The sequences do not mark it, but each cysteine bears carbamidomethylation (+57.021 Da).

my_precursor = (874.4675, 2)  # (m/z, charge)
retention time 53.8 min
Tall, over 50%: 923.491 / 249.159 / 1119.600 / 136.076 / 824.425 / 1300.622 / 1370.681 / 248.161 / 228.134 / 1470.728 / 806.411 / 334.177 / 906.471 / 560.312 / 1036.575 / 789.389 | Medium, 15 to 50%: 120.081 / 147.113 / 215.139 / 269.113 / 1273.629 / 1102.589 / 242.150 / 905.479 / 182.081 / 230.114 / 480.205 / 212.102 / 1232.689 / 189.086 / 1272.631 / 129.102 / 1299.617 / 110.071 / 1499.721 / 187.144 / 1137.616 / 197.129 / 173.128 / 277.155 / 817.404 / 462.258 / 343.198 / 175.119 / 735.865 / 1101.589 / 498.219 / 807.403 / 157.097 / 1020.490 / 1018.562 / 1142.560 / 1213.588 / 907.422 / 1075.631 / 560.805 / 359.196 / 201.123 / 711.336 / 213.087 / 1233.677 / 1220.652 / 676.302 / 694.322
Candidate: QHTSLGSLVLTIQTSY
Match probability: 99%
Mods: none
Elemental formula: C77H126N20O26
Precursor mass error: +3.0 ppm
Share of listed intensity explained: 36%
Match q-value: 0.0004
Species: Bos taurus
Termini: one end was not made by the enzyme
Ions assigned:
- y1, 182.081
- y2, 269.113
- y4, 498.219
- b7, 711.336
- b8, 824.425
- b9, 923.491
- b10, 1036.575
- b11, 1137.616
- y4-H2O, 480.205
- b7-NH3, 694.322
- b8-H2O, 806.411
- b8-NH3, 807.403
- b9-H2O, 905.479
- b9-NH3, 906.471
- b10-H2O, 1018.562
- b11-H2O²⁺, 560.312
- b11-NH3²⁺, 560.805
- b12-H2O, 1232.689
- b12-NH3, 1233.677
- int. TIQ, 343.198
- imm(H), 110.071
- imm(Y), 136.076

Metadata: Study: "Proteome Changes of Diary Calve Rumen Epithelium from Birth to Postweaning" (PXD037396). Sample: Bos taurus. Sample conditions: strain: Holstein; material: rumen epithelium. Proteins were subjected to digestion with trypsin. Fragmentation by HCD; spectra measured on Q Exactive HF.